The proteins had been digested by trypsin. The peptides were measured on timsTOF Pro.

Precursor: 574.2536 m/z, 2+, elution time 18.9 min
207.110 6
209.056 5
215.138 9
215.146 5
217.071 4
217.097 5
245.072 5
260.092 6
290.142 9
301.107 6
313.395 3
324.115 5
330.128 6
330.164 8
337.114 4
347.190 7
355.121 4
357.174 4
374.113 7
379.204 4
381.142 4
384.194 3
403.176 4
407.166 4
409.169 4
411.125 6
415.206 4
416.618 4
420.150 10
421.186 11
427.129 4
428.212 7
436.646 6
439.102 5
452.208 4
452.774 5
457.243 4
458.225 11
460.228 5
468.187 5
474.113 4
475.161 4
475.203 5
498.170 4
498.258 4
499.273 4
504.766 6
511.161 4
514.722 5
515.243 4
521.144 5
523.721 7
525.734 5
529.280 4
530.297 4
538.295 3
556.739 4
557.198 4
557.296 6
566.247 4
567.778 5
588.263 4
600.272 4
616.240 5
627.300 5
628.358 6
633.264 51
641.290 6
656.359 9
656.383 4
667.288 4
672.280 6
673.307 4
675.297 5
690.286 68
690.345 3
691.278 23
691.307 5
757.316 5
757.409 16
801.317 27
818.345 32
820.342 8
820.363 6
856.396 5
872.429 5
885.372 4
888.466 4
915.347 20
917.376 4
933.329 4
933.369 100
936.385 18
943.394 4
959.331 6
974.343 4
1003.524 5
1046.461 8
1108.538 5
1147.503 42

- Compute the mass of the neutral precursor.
  It comes to 1146.493 Da, via (m/z − 1.00728) × 2.

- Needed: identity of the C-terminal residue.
  R, that is, arginine.

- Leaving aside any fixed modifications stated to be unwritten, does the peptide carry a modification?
  No.

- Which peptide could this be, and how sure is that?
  {"TLDQGPDMDR": "99%"}

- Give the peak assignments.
  m/z 290.142: y2
m/z 421.186: y3
m/z 633.264: y5
m/z 690.286: y6
m/z 818.345: y7
m/z 933.369: y8
m/z 1046.461: y9
m/z 215.138: b2
m/z 330.164: b3
m/z 458.225: b4
m/z 515.243: b5
m/z 403.176: y3-H2O
m/z 616.240: y5-NH3
m/z 672.280: y6-H2O
m/z 801.317: y7-NH3
m/z 915.347: y8-H2O
m/z 514.722: y9-H2O²⁺
m/z 1147.503: precursor
m/z 357.174: int(LDQ)

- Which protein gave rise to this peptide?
  33 kDa chaperonin (hslO, B8GYL6), residues 131 to 140.

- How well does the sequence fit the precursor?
  Compared with the calculated m/z (574.2560), the error amounts to -4.3 ppm.

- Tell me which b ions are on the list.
  b2, b3, b4 and b5.

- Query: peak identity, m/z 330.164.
  m/z: 330.164 | Ion: b3 | Description: the first 3 residues (TLD), charge 1+